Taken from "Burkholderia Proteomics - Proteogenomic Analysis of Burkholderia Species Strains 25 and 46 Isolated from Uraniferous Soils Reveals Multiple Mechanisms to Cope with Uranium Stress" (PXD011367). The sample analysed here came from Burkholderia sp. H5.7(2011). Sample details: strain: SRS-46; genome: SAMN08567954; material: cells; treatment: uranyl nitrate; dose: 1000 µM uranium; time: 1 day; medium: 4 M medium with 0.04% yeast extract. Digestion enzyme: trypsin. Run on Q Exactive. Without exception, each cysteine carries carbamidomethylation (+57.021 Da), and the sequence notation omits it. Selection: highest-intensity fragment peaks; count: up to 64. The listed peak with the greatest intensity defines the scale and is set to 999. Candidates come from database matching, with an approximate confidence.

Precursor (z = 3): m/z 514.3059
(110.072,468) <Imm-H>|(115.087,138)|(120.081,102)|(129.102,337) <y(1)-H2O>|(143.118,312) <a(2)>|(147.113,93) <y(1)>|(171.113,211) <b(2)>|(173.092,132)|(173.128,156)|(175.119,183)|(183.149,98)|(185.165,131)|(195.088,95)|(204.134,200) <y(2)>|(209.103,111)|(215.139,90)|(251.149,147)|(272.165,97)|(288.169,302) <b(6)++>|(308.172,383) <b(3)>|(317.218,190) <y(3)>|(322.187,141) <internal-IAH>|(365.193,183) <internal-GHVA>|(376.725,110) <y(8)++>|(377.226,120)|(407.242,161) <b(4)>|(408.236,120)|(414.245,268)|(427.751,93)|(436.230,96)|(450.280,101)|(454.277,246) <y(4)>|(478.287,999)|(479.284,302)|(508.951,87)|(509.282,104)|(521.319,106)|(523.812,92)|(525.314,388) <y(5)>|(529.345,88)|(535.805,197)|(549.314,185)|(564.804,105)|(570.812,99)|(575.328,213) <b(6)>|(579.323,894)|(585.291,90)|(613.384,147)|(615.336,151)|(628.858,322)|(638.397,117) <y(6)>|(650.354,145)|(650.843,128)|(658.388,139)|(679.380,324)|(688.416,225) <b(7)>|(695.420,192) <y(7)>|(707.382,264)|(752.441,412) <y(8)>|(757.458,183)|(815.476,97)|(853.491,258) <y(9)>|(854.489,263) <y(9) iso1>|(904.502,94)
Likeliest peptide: IGHVAPLTGGIAHLGK (99%)
Theoretical neutral mass: 1539.8885 Da | Mass error: +4.7 ppm | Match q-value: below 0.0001